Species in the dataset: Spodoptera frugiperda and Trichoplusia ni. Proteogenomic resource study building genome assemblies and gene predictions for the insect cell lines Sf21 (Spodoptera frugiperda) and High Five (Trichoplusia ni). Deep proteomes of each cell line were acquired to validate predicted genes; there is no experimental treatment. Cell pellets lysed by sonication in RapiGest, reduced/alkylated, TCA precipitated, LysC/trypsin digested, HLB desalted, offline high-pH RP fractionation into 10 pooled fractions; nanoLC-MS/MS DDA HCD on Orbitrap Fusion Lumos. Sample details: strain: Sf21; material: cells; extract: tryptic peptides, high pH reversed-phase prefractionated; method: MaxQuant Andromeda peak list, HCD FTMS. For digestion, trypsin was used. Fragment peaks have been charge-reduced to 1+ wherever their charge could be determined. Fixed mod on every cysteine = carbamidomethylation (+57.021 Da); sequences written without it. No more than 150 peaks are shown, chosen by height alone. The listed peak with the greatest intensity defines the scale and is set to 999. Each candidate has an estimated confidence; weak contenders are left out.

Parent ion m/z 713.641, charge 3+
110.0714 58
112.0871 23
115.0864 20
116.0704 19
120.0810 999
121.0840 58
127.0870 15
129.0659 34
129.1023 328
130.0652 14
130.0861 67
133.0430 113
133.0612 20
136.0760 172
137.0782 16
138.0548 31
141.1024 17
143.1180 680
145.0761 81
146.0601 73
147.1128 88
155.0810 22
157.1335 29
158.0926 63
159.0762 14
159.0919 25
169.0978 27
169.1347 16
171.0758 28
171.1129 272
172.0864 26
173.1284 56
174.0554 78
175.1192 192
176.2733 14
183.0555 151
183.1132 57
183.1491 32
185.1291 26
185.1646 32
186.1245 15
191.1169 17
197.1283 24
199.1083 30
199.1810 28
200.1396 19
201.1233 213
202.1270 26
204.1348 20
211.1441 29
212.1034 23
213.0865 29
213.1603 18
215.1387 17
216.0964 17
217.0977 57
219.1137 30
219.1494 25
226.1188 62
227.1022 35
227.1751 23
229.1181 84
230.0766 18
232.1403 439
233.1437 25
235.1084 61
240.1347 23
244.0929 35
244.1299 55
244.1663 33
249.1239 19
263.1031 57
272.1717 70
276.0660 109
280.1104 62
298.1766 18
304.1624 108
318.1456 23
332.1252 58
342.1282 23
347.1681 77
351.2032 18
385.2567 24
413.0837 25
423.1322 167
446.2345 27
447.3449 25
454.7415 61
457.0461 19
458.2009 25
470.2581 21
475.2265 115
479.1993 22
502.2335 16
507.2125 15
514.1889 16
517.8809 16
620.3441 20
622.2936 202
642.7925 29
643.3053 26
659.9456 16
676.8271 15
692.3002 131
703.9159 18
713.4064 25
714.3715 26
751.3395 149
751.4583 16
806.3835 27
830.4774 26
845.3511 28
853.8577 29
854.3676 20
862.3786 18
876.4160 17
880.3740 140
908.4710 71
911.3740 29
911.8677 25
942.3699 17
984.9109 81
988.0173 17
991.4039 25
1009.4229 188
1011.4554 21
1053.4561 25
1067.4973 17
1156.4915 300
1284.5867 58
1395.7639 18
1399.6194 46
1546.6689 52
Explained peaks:
175.12 y1 +R
232.14 y2 +G
347.17 y3 +N(+0.98)
475.23 y4 +Q
622.29 y5 +F
751.34 y6 +E
880.37 y7 +E
1009.42 y8 +E
1156.49 y9 +F
1284.59 y10 +K
642.79 y10++
1399.62 y11 +D
1546.67 y12 +F
853.86 y13++ +C
911.37 y14++ +D
984.91 y15++ +F
171.11 b2 +AV
158.09 y1-NH3
458.20 y4-NH3
991.40 y8-H2O
845.35 y13-NH3++
143.12 a2
216.10 QN(+0.98)-CO internal
235.11 FD-CO internal
244.09 QN(+0.98) internal
244.13 DK internal
263.10 FD internal
276.07 DC internal
423.13 FDC internal
112.09 imm. R-NH3
120.08 imm. F
133.04 imm. C(cam)
121.08 imm. F iso1
233.14 y2 iso1
643.31 y10++ iso1
854.37 y13++ iso1
911.87 y14++ iso1
Best match: AVFDCFDKFEEEFQN(+0.98)GR
Confidence: 0.99
Modified residues: deamidation on N15
Elemental formula: C95H131N23O32S
Monoisotopic mass: 2137.9051 Da
Backbone bonds with an ion: 15 of 16
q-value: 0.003